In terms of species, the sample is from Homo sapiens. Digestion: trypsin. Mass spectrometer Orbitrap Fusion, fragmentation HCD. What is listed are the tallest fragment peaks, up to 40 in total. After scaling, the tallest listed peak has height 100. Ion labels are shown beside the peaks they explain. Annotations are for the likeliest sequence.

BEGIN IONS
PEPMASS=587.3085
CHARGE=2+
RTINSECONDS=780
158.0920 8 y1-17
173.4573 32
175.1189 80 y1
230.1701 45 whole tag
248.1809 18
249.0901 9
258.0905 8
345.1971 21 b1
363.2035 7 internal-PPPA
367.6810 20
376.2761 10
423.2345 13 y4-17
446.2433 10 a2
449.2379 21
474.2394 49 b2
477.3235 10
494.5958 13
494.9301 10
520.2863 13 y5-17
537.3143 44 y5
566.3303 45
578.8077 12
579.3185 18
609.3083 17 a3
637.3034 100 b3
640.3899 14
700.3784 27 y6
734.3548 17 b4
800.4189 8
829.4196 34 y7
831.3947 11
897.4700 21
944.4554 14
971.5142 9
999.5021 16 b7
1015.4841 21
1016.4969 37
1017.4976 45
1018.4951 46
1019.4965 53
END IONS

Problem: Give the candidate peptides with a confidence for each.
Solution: {"(tmt)-DEYPPPAR": 0.99}

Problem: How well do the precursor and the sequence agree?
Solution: From the calculated m/z, 587.3087, an error of -0.4 ppm follows.

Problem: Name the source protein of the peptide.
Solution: Ciliary microtubule inner protein 2A (CIMIP2A, Q6J272), residues 181 to 188.

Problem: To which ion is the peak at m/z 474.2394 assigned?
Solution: The peak at m/z 474.2394 belongs to b2, i.e. the first 2 residues (DE), charge 1+.